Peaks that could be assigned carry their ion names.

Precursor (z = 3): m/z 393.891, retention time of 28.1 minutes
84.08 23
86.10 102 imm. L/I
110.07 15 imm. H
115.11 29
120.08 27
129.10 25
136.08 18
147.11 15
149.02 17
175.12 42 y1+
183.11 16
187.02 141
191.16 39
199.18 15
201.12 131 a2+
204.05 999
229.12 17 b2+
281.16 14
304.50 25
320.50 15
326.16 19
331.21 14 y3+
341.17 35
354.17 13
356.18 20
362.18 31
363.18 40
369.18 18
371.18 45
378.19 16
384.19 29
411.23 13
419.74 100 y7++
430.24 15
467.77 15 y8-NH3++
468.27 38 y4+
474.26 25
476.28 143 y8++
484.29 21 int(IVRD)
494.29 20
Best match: DLIVRDHGVR (very high)
Modified residues: none
Molecular formula: C50H86N18O15
Matched intensity: 27%
Cleavages seen: 5 of 9
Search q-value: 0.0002
From protein: Plectin (Plec, Q9QXS1)
Taxon: Mus musculus
Measured neutral mass: 1178.651 Da

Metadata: The sample material stems from Mus musculus. Recorded for this sample: strain: NRAS-mutated mouse melanoma cells; material: cultured melanoma cells; medium: HAM F-12 with 10% fetal bovine serum; extract: anti-ARAF immunoprecipitation, on-bead tryptic digest. Protease used: trypsin. Mass spectrometer: Q Exactive HF-X. Fragmentation method: HCD.